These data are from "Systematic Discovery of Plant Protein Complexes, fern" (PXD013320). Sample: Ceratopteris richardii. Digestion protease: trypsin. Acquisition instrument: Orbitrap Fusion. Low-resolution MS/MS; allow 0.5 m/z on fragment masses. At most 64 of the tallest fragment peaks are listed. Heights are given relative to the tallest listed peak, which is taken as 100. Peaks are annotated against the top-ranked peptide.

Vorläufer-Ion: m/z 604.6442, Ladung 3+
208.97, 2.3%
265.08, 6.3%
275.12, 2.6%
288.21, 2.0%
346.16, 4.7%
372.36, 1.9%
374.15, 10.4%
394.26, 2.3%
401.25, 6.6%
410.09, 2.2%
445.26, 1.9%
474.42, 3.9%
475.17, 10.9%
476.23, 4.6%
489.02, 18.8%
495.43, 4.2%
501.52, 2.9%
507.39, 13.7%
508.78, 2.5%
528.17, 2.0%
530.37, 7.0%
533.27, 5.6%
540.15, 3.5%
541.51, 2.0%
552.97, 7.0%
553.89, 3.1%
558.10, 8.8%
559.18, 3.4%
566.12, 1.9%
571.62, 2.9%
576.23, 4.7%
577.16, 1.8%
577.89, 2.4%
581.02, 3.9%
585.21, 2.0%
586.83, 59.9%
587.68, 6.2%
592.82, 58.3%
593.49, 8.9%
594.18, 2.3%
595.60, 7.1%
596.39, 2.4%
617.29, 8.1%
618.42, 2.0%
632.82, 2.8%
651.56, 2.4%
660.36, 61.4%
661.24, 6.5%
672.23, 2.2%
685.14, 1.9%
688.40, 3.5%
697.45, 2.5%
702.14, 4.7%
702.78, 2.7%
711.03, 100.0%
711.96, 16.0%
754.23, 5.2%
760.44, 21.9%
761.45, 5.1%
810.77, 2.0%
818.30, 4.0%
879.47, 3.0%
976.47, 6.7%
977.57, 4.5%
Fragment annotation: y2 +IR (288.21), y3 +I (401.25), y4 +E (530.37), y5 +S (617.29), y7 +DF (879.47), y8 +P (976.47), y8^2 (489.02), y9^2 +K (552.97), y11^2 +TN (660.36), y12^2 +T (711.03), y13^2 +V (760.44), y13^3 (507.39), b5 (594.18), b2-H2O (275.12), b3-H2O (374.15), b4-H2O (475.17), b5-H2O (576.23), a2 (265.08), b4-H2O 13C (476.23), b5-H2O 13C (577.16), y5 13C (618.42), y8 13C (977.57)
Shortlist:
#1 EYVTTNKPDFSEIIR (confidence 0.99)
Modified residues: none
Molecular formula: C81H126N20O27
Theoretical neutral mass: 1810.9101 Da
Precursor error: +0.4 ppm
Intensity explained: 53%
Backbone bonds with an ion: 11 of 14
Observed mass: 1810.911 Da
Residues the ladder does not order: E1-Y2, D9-F10, I14-R15